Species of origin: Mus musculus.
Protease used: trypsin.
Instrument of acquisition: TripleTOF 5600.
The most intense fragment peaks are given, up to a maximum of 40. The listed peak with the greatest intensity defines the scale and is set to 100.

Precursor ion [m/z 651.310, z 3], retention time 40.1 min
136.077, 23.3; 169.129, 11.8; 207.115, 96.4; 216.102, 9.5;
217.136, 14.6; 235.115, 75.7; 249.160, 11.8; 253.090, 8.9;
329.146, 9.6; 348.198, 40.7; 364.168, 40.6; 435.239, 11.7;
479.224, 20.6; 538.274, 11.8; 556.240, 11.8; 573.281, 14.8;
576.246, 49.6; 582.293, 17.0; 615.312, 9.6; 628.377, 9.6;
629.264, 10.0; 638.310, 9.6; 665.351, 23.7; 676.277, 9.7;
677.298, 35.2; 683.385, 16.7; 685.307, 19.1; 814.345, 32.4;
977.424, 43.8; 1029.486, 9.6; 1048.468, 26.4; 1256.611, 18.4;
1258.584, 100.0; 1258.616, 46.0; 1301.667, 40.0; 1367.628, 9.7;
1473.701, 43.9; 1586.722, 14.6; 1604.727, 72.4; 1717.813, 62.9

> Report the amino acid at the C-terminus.
Lysine, written K.

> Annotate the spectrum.
364.168 -> y3, 576.246 -> y5, 677.298 -> y6, 814.345 -> y7, 977.424 -> y8, 1048.468 -> y9, 1258.584 -> y11, 1604.727 -> y14, 1717.813 -> y15, 348.198 -> b3, 479.224 -> b4, 638.310 -> b11(2+), 1473.701 -> b13, 685.307 -> y12-NH3(2+), 1586.722 -> y14-H2O, 207.115 -> a2, 136.077 -> imm. Y

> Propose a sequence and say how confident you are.
AYLMSQPLAYHTPDC(cam)GK [99%]

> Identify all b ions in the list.
b3, b4, b11 and b13.

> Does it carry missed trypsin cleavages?
Zero missed sites.

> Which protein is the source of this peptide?
Betaine--homocysteine S-methyltransferase 1 (Bhmt, O35490), residues 242 to 258.

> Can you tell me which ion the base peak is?
m/z 1258.584 represents y11, namely the last 11 residues (PLAYHTPDCGK), charge 1+.